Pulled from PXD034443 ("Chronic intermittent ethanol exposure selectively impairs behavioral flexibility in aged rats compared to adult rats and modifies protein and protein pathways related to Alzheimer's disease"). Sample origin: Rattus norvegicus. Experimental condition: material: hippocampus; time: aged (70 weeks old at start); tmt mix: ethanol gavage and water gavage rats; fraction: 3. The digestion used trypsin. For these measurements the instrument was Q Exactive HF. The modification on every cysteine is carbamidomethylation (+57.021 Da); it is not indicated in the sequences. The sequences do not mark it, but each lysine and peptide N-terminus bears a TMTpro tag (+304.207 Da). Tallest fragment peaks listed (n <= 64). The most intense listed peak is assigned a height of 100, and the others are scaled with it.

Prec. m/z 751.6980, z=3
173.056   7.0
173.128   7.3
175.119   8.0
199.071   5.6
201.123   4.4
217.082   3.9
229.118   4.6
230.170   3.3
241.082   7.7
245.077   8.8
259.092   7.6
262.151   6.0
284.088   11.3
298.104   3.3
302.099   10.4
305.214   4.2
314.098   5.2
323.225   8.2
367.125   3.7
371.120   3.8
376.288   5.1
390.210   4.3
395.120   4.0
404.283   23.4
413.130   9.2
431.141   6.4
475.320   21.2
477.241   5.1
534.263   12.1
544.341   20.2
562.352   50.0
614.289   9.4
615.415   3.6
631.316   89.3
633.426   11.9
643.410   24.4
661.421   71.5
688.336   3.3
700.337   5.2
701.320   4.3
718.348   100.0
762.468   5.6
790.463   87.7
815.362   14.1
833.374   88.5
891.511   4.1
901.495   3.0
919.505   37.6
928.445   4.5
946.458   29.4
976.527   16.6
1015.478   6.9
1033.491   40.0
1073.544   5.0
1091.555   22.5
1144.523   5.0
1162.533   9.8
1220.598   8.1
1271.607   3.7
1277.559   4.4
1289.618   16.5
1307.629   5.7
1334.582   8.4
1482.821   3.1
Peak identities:
173.056 → GD internal
173.128 → SL-CO internal
175.119 → y1
199.071 → ES-H2O internal
201.123 → SL internal
217.082 → ES internal
229.118 → VE internal
241.082 → EE-H2O internal
245.077 → DE internal
259.092 → EE internal
262.151 → y2
284.088 → EGD-H2O internal
302.099 → EGD internal
305.214 → intact tag
376.288 → a1
390.210 → y3
404.283 → b1
431.141 → EEGD internal
475.320 → b2
477.241 → y4
534.263 → y5
544.341 → b3-H2O
562.352 → b3
614.289 → y6-NH3
631.316 → y6
633.426 → a4
643.410 → b4-H2O
661.421 → b4
700.337 → y7-H2O
701.320 → y7-NH3
718.348 → y7
762.468 → a5
790.463 → b5
815.362 → y8-H2O
833.374 → y8
891.511 → a6
901.495 → b6-H2O
919.505 → b6
928.445 → y9-H2O
946.458 → y9
976.527 → b7
1015.478 → y10-H2O
1033.491 → y10
1073.544 → b8-H2O
1091.555 → b8
1144.523 → y11-H2O
1162.533 → y11
1220.598 → b9
1277.559 → y12
1289.618 → b10-H2O
1307.629 → b10
1334.582 → y13
Call: VASVEEGDESLDSPGSQSR [0.99]
Modifications: only the fixed ones
Molecular formula: C85[13C]7H150N24[15N]2O39
Mass error: -0.3 ppm
Share of listed intensity explained: 95%
Backbone bonds with an ion: 18 of 18
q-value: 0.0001
From protein: Phosphoinositide phospholipase C (Plch2, A0A8I6GLE1)
Location: 743-761
Organism: Rattus norvegicus
Order not fixed by the main ion series: none